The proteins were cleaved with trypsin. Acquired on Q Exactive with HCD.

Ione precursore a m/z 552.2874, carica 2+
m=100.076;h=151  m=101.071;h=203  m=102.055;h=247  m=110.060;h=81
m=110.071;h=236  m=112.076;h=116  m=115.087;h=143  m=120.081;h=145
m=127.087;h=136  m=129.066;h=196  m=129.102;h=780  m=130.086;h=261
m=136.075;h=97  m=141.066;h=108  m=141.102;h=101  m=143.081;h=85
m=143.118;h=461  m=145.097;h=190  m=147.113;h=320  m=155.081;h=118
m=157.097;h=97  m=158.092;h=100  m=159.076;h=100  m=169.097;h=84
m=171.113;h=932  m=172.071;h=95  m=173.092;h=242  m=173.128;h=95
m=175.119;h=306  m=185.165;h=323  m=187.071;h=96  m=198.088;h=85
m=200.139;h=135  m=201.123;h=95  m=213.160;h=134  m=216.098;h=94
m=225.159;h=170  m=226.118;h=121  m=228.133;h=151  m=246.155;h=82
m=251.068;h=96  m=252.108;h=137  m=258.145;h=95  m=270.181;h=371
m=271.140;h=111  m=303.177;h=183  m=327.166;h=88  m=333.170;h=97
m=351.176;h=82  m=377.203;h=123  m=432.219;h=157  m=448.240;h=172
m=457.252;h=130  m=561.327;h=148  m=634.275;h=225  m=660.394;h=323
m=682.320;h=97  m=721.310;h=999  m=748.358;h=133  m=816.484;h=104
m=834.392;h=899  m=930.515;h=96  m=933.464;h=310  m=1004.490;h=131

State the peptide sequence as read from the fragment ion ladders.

The precursor ion (m/z 552.2874, charge 2+) has a neutral mass of 1102.560 Da.

y series, C-terminal end first, starting from the mass of water plus a proton (19.018):
y1 175.119: +156.101 = R
y2 303.177: +128.058 = Q
y3 432.219: +129.042 = E
y5 634.275: +202.056 = a gap that fits D + S (order open)
y6 721.310: +87.035 = S
y7 834.392: +113.082 = L/I
y8 933.464: +99.072 = V
y9 1004.490: +71.026 = A
Step from the last y ion to MH+: 99.08 = V

b ladder as read from the N-terminus, with a proton (1.007) as the base:
b2 171.113: +170.106 = a gap that fits A + V, or G + L/I (order open)
b3 270.181: +99.068 = V

The steps fix VAVLS[202.056]EQR, where a mass stands for residues that they leave open. Leu and Ile weigh the same, so both are written L.

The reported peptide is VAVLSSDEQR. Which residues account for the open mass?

202.056 = SD (calculated 202.059)
The whole peptide comes to 1102.562 Da, against 1102.560 measured.

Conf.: near certain
Peak labels: Imm-Q (101.07), Imm-E (102.06), a2 (143.12), y1-NH3 (158.09), b2 (171.11), y1 (175.12), b3 (270.18), y2 (303.18), y3 (432.22), y5 (634.28), y6 (721.31), y7 (834.39), y8 (933.46), y9 (1004.49)